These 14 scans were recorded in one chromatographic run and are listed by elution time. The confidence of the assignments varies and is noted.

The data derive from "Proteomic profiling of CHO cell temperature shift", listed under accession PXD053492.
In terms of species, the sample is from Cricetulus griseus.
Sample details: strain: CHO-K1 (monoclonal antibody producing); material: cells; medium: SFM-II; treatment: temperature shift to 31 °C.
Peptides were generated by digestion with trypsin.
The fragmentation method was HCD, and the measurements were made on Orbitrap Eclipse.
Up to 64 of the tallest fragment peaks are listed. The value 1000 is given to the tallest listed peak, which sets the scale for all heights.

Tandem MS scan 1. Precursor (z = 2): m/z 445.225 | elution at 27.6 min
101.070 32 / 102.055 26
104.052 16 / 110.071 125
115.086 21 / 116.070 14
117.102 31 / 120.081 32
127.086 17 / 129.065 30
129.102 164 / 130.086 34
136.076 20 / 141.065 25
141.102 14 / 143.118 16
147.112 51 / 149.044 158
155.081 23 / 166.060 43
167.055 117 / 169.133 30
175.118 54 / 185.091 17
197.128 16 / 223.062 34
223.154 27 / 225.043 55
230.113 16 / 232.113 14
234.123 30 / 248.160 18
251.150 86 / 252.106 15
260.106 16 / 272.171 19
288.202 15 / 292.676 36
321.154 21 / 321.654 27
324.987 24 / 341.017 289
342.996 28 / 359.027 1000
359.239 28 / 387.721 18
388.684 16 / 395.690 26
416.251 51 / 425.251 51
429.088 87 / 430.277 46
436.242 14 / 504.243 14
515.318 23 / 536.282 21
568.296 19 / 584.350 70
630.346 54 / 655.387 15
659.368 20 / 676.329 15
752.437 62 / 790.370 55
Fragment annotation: y1 at 147.11, y4 at 416.25, y5 at 515.32, y6 at 630.35, y7 at 790.37, y7²⁺ at 395.69, b2 at 260.11, y1-H2O at 129.10, y1-NH3 at 130.09, a2 at 232.11
Interpretation: VC(cam)DVPTAK
Reliability: 85%
Modifications: carbamidomethylation on C2 | Calculated mass: 888.4375 Da | Matched intensity: 14% | Protein: Bifunctional purine biosynthesis protein ATIC (Atic, G3I1V4) | Taxon: Cricetulus griseus | Measured neutral mass: 888.435 Da

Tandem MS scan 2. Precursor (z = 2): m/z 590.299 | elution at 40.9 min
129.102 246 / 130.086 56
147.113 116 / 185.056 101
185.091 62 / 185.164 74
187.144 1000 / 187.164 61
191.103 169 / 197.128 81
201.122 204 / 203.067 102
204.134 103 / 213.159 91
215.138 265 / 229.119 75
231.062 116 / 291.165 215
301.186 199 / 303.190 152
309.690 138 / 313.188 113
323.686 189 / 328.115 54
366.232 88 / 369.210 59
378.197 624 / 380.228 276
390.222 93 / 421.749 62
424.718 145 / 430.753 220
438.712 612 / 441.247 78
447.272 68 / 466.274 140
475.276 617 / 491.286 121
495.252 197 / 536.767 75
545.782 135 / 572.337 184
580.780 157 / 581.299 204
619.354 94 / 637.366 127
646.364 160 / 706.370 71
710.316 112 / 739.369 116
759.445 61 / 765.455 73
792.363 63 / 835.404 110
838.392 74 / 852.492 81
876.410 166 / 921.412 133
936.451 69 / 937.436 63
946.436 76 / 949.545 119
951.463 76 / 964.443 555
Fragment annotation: y2 at 191.10, y4 at 441.25, y6 at 637.37, y7 at 765.46, y8 at 852.49, y9 at 949.55, y9²⁺ at 475.28, b2 at 231.06, b3 at 328.12, b7 at 739.37, b8 at 876.41, b8²⁺ at 438.71, b9²⁺ at 495.25, b10²⁺ at 545.78, y6-H2O at 619.35, y9-H2O²⁺ at 466.27, b10-H2O²⁺ at 536.77, a2 at 203.07, p-H2O²⁺ at 581.30, internal PSK at 313.19, internal PVHL at 447.27, internal PSKPVH at 646.36
Interpretation: DDPSKPVHLTA
Reliability: 99%
Modifications: none | Calculated mass: 1178.5932 Da | Matched intensity: 34% | Protein: Large ribosomal subunit protein uL3 (Rpl3, A0A8C2MUL9) | Taxon: Cricetulus griseus | Measured neutral mass: 1178.583 Da

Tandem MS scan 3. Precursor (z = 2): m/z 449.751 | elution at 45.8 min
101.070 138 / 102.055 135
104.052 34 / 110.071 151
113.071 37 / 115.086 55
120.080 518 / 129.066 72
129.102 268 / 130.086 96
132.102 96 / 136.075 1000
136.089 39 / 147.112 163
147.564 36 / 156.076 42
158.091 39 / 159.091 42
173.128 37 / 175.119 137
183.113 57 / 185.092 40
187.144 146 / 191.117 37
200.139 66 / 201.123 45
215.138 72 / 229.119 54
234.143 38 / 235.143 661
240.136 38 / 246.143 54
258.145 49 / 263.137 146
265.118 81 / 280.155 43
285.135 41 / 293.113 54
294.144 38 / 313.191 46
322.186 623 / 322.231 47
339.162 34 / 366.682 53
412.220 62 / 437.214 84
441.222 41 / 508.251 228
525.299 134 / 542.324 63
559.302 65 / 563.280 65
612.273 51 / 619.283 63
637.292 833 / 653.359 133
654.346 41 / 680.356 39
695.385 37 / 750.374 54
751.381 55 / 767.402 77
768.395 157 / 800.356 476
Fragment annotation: y1 at 132.10, y2 at 246.14, b4 at 412.22, b5 at 525.30, b6 at 653.36, b7 at 767.40, y2-NH3 at 229.12, b7-NH3 at 750.37, imm Q at 101.07
Interpretation: KPADLQNL
Reliability: 60%
Measured neutral mass: 897.487 Da

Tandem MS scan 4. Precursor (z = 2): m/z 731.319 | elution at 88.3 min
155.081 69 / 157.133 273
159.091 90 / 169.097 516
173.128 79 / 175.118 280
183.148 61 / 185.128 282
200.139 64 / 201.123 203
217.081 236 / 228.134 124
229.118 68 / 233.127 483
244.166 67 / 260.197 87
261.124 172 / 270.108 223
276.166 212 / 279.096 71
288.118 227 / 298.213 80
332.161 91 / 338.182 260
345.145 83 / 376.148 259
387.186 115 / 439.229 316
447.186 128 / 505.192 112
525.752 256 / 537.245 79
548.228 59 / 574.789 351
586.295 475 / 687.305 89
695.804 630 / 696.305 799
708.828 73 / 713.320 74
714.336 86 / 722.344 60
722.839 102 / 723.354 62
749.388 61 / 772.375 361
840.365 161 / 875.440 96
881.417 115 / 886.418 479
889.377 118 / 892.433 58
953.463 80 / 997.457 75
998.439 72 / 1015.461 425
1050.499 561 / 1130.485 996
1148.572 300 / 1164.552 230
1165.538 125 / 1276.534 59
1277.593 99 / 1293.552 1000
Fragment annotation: y1 at 175.12, y2 at 276.17, y3 at 439.23, y4 at 586.30, y5 at 772.38, y6 at 886.42, y7 at 1015.46, y8 at 1130.49, y9 at 1293.55, y10²⁺ at 695.80, b2 at 169.10, b3 at 332.16, b4 at 447.19, y7-H2O at 997.46, y7-NH3 at 998.44, y9-NH3 at 1276.53, internal PY-CO at 233.13, internal PY at 261.12, internal YD at 279.10, internal PYD at 376.15, internal PYDE at 505.19, imm W at 159.09, y10²⁺ iso1 at 696.31
Interpretation: APYDENWFYTR
Reliability: 99%
Modifications: none | Calculated mass: 1460.6361 Da | Matched intensity: 58% | Protein: Small ribosomal subunit protein eS19 (LOC113830751, A0A061HVT8) | Taxon: Cricetulus griseus | Measured neutral mass: 1460.623 Da

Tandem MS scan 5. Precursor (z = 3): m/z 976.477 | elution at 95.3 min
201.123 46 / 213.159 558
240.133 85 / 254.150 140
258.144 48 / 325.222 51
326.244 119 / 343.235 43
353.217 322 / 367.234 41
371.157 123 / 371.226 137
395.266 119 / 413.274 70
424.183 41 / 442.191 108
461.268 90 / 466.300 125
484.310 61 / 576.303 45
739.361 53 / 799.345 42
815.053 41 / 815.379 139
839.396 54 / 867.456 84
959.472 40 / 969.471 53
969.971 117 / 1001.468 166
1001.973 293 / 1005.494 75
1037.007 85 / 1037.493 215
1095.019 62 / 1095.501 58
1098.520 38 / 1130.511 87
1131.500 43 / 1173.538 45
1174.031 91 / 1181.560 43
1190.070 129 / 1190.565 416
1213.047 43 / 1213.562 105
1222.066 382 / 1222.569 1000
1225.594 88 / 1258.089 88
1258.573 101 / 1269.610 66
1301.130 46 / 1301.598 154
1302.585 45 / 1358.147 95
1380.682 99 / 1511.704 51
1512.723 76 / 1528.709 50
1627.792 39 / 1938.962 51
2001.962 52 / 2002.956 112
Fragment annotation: y4 at 461.27, y5 at 576.30, y6 at 739.36, y7 at 867.46, y13 at 1528.71, y14 at 1627.79, y17 at 2002.96, y17²⁺ at 1001.97, y18²⁺ at 1037.49, y20²⁺ at 1130.51, y21²⁺ at 1174.03, y22²⁺ at 1222.57, y23²⁺ at 1258.09, y24²⁺ at 1301.60, y25²⁺ at 1358.15, b2 at 213.16, b3 at 326.24, b4 at 413.27, b5 at 484.31, b21²⁺ at 1095.02, y17-CH4SO²⁺ at 969.97, y18-CH4SO²⁺ at 1005.49, y20-CH4SO²⁺ at 1098.52, y22-CH4SO²⁺ at 1190.57, y22-H2O²⁺ at 1213.56, b4-H2O at 395.27, b5-H2O at 466.30, internal IS at 201.12, internal PSAD at 371.16, internal PSADA at 442.19
Interpretation: VIISAPSADAPMFVM(ox)GVN(deam)QDKYDNSLK
Reliability: 50%
Next best: VIISAPSADAPMFVM(ox)GVNQ(deam)DKYDNSLK (20%); VIISAPSADAPM(ox)FVMGVN(deam)QDKYDNSLK (15%)
Measured neutral mass: 2926.409 Da

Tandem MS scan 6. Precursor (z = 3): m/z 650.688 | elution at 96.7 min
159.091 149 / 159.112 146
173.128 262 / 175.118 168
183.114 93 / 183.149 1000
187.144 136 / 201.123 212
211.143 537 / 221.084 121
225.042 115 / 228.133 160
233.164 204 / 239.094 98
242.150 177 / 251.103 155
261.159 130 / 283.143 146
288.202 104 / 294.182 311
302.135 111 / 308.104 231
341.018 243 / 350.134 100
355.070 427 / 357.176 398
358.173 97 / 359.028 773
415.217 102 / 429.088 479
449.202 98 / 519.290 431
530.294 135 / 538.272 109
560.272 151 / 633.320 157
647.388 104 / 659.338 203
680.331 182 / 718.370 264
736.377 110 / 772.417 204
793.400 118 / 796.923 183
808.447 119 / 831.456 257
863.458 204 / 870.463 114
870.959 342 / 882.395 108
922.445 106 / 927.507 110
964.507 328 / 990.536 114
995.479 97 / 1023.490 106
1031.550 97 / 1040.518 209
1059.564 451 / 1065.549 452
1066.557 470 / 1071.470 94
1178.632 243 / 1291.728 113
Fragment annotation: y2 at 294.18, y4 at 519.29, y5 at 647.39, y7 at 863.46, y8 at 964.51, y9 at 1065.55, y10 at 1178.63, y11 at 1291.73, y14²⁺ at 796.92, y15²⁺ at 870.46, b2 at 211.14, b5 at 560.27, b6 at 659.34, b7 at 772.42, a2 at 183.15, internal SDV at 302.14, internal FSD at 350.13, internal SDVL at 415.22, internal FSDV at 449.20, y9 iso1 at 1066.56
Interpretation: PLFSDVLLTTSEKPQFK
Reliability: 99%
Modifications: none | Calculated mass: 1949.0510 Da | Matched intensity: 39% | Measured neutral mass: 1949.042 Da

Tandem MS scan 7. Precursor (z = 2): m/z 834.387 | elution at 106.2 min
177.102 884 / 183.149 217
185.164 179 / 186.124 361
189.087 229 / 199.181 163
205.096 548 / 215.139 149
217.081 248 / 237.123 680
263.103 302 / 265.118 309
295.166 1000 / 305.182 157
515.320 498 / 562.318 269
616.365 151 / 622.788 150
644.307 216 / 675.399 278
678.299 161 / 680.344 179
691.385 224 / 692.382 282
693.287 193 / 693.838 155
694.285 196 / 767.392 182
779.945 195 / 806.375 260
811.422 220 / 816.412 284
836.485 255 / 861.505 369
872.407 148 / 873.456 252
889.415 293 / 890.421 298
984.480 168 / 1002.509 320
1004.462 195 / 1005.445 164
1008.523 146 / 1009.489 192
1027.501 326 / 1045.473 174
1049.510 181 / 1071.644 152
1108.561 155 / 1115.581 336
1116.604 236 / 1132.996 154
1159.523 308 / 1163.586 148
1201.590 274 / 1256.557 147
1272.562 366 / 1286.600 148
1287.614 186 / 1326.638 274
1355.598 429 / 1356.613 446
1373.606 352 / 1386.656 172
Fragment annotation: y2 at 295.17, y10 at 1201.59, b2 at 205.10, b6 at 678.30, b11 at 1272.56, b12 at 1373.61, y7-NH3 at 872.41, b12-H2O at 1355.60, b12-NH3 at 1356.61, a2 at 177.10
Interpretation: GFFDPNTHENLTYL
Reliability: 60%
Measured neutral mass: 1666.759 Da

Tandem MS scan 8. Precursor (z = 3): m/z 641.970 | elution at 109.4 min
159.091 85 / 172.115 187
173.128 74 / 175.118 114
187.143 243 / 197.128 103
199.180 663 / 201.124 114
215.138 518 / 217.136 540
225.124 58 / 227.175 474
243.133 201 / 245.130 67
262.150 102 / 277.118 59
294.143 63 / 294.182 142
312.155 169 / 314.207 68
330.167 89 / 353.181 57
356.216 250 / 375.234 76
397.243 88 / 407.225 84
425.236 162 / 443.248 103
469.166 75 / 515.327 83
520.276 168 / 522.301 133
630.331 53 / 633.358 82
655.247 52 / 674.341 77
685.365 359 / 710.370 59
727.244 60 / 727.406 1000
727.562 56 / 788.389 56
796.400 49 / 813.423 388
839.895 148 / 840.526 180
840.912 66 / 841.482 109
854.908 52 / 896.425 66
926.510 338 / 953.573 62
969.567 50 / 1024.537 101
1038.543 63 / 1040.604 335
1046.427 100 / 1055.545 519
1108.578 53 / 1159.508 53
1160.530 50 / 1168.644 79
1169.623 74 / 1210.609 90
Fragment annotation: y2 at 294.18, y4 at 520.28, y5 at 633.36, y8 at 1024.54, y9 at 1210.61, y10²⁺ at 674.34, y13²⁺ at 839.90, y14²⁺ at 896.43, b2 at 245.13, a2 at 217.14, imm W at 159.09
Interpretation: MISDEHWYLDLPEFK via the M+1 peak
Reliability: 90%
Modifications: none | Calculated mass: 1921.8920 Da | Matched intensity: 15% | Measured neutral mass: 1922.888 Da (M+1 peak)

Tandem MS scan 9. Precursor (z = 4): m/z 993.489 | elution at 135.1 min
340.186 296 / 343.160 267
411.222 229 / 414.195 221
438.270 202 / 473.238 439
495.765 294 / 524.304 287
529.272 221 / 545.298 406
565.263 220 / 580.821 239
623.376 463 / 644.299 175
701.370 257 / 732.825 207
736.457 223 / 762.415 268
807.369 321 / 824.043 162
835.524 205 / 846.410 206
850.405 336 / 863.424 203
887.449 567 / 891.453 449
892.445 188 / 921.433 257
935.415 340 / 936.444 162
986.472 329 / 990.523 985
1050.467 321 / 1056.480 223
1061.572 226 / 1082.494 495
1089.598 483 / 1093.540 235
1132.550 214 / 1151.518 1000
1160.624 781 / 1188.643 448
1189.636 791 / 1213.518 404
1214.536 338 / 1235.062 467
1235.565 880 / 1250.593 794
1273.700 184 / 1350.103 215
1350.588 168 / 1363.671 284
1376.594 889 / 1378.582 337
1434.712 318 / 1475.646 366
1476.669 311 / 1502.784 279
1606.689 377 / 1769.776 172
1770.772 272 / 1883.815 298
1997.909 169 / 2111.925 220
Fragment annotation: -
Interpretation: unidentified
Measured neutral mass: 3969.927 Da

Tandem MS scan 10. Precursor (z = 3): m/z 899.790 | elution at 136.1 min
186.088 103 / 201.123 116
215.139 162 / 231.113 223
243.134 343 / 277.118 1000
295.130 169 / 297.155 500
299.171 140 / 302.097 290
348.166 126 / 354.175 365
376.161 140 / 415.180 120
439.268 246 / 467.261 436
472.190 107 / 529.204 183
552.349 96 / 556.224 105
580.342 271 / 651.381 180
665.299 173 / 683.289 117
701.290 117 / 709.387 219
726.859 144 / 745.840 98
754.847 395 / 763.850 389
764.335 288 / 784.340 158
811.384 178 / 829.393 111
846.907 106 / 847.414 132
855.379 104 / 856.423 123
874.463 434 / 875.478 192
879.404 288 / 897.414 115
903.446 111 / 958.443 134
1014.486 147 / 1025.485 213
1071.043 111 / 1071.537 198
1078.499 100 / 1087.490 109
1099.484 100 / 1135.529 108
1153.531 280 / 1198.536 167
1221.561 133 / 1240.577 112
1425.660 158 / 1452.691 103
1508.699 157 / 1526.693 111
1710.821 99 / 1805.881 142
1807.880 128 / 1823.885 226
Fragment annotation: y2 at 295.13, y8 at 874.46, b5 at 376.16, b10 at 701.29, b12 at 855.38, b14 at 1025.49, b15 at 1153.53, b16 at 1240.58, b18 at 1425.66, b19 at 1526.69, b21 at 1710.82, b22 at 1823.89, y2-H2O at 277.12, b6-H2O at 415.18, b7-H2O at 472.19, b10-H2O at 683.29, b15-H2O at 1135.53, b19-H2O at 1508.70, b22-H2O at 1805.88, a5 at 348.17, internal PAQ at 297.16, internal GLQ at 299.17, internal PAQG at 354.18, internal PAQGL at 467.26, internal PAQGLI at 580.34
Interpretation: GGGGFGGGPGPGGLQSGQTIALPAQGLIEF
Reliability: 90%
Modifications: none | Calculated mass: 2696.3558 Da | Matched intensity: 46% | Measured neutral mass: 2696.348 Da

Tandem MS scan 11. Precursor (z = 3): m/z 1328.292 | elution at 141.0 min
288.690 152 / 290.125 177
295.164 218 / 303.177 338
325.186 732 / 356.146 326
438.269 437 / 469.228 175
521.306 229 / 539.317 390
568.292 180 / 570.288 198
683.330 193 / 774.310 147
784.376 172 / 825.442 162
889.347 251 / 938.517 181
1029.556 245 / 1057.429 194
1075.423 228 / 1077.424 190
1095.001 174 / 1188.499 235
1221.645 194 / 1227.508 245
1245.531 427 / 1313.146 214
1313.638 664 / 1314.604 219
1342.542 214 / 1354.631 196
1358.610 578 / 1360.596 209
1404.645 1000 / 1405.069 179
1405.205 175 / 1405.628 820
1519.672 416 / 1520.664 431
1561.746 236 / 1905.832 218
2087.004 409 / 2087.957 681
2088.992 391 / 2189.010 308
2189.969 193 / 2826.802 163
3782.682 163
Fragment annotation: y2 at 295.16, y12 at 1404.65, y13 at 1519.67, y18 at 2087.00, y23²⁺ at 1313.15, b7 at 774.31, b8 at 889.35, b9 at 1075.42, b10 at 1188.50, b11 at 1245.53, b12 at 1358.61, b11-H2O at 1227.51, internal PQV at 325.19, internal PEE at 356.15, internal PEEI at 469.23, internal PQVIT at 539.32, internal PEEIVD at 683.33, y13 iso1 at 1520.66
Interpretation: EAMQQADDWLGIPQVITPEEIVDPNVDEHSVMTYL
Reliability: 90%
Modifications: none | Calculated mass: 3981.8652 Da | Matched intensity: 44% | Measured neutral mass: 3981.854 Da

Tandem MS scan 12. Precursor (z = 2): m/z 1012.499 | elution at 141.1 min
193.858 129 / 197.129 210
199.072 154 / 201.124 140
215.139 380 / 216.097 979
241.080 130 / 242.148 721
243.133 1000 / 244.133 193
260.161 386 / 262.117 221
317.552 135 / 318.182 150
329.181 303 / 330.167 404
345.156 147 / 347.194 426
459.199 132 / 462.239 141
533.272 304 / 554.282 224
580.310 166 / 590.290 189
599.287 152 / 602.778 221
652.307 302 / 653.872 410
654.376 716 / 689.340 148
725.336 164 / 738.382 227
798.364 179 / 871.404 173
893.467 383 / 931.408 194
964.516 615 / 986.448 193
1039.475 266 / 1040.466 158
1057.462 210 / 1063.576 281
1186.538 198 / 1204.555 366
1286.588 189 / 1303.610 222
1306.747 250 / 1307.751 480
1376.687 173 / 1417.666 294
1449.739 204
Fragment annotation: y2 at 260.16, y3 at 347.19, b2 at 243.13, b9 at 871.40, b10 at 986.45, b11 at 1057.46, b12 at 1204.56, b13 at 1303.61, b15 at 1417.67, y2-H2O at 242.15, y3-H2O at 329.18, y3-NH3 at 330.17, b5-H2O at 554.28, b7-H2O at 725.34, b11-H2O at 1039.48, b11-NH3 at 1040.47, b12-H2O at 1186.54, b13-NH3 at 1286.59, a2 at 215.14, internal GGF at 262.12, internal AFV at 318.18, b2 iso1 at 244.13
Interpretation: EIIDTNGAGDAFVGGFLSQL
Reliability: 90%
Modifications: none | Calculated mass: 2022.9898 Da | Matched intensity: 46% | Protein: Adenosine kinase (ADK, P55262) | Taxon: Cricetulus griseus | Measured neutral mass: 2022.983 Da

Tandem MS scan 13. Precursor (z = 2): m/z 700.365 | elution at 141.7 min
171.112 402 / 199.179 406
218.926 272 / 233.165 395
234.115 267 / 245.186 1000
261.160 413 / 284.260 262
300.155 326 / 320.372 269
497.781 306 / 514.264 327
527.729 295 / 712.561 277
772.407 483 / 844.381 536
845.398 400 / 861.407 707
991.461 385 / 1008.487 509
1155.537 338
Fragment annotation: y2 at 245.19, b2 at 171.11, b9 at 861.41, b10 at 1008.49, b11 at 1155.54, b9-NH3 at 844.38, b10-NH3 at 991.46, internal FL-CO at 233.17, internal FL at 261.16
Interpretation: AVANETGAFFFLI
Reliability: 80%
Measured neutral mass: 1398.715 Da

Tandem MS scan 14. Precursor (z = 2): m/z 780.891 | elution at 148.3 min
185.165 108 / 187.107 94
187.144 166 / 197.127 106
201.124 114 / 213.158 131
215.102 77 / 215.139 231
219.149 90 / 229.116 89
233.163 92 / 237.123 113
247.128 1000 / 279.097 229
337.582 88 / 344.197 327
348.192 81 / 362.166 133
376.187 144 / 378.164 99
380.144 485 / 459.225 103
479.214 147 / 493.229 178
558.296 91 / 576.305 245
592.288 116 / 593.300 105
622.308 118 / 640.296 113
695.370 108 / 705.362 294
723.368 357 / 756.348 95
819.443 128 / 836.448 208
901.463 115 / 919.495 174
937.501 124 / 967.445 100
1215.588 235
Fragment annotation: y2 at 247.13, b2 at 215.14, b5 at 576.31, b6 at 723.37, b7 at 836.45, b8 at 937.50, b10 at 1215.59, y2-H2O at 229.12, b2-H2O at 197.13, b3-H2O at 344.20, b5-H2O at 558.30, b6-H2O at 705.36, b8-H2O at 919.50, a2 at 187.14, a6 at 695.37, internal VL-CO at 185.17, internal VD-CO at 187.11, internal VL at 213.16, internal VD at 215.10, internal YD at 279.10, internal TFV at 348.19, internal DFL at 376.19, internal YDV at 378.16, internal TYD at 380.14, internal TYDV at 479.21, internal LTYD at 493.23
Interpretation: LTFVDFLTYDVLD
Reliability: 99%
Modifications: none | Calculated mass: 1559.7759 Da | Matched intensity: 77% | Measured neutral mass: 1559.767 Da